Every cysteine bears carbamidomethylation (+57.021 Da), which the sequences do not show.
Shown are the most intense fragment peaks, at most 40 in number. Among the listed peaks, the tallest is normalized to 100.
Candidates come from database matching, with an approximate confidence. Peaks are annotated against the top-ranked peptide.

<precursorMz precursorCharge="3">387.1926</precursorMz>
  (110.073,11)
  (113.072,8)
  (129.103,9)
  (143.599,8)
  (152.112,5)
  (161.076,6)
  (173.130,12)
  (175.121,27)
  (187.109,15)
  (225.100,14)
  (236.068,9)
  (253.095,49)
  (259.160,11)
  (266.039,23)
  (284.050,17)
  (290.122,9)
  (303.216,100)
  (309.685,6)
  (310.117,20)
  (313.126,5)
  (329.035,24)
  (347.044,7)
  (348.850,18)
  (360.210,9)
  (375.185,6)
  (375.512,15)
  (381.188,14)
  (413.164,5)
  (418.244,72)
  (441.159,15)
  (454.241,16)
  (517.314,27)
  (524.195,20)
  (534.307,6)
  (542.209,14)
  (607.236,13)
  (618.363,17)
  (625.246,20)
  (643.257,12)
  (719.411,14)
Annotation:
y1	175.121
y2	303.216
y2²⁺	152.112
y3	418.244
y4	517.314
y4²⁺	259.160
y5	618.363
y5²⁺	309.685
y6	719.411
y6²⁺	360.210
y8²⁺	454.241
y9³⁺	348.850
b2	253.095
b3	310.117
b4	441.159
b5	542.209
b6	643.257
y2-NH3²⁺	143.599
b5-H2O	524.195
b6-H2O	625.246
b6-H2O²⁺	313.126
a2	225.100
a4	413.164
parent-H2O³⁺	381.188
GMT internal	290.122
Imm-H	110.073
Proposed peptide: DHGMTTVDKR
Probability: 99%
Modified residues: none | Formula: C46H78N16O17S | Error: +9.3 ppm | Neutral mass: 1158.556 Da

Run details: Biological source: Homo sapiens. Fragmented using HCD.